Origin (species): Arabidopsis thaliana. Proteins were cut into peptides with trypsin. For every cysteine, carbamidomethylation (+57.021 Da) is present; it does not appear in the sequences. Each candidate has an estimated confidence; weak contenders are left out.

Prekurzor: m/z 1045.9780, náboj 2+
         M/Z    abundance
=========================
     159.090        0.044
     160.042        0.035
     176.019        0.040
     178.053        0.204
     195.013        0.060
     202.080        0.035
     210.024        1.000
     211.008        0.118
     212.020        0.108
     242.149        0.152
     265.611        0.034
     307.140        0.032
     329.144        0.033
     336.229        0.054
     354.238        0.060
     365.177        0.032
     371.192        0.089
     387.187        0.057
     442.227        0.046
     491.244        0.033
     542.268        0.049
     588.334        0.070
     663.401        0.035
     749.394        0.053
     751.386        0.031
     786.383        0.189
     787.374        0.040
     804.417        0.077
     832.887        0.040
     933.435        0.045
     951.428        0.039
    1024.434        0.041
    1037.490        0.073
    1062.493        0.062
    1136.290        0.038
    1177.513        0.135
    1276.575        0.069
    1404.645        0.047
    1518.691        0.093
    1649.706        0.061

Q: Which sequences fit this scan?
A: LQEAMNQVDEESEALQEK 0.99

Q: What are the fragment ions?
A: 588.334 is y5+, 804.417 is y7+, 933.435 is y8+, 1062.493 is y9+, 1177.513 is y10+, 1276.575 is y11+, 1404.645 is y12+, 1518.691 is y13+, 1649.706 is y14+, 242.149 is b2+, 371.192 is b3+, 442.227 is b4+, 387.187 is y3-NH3+, 787.374 is y7-NH3+, 329.144 is int. QEA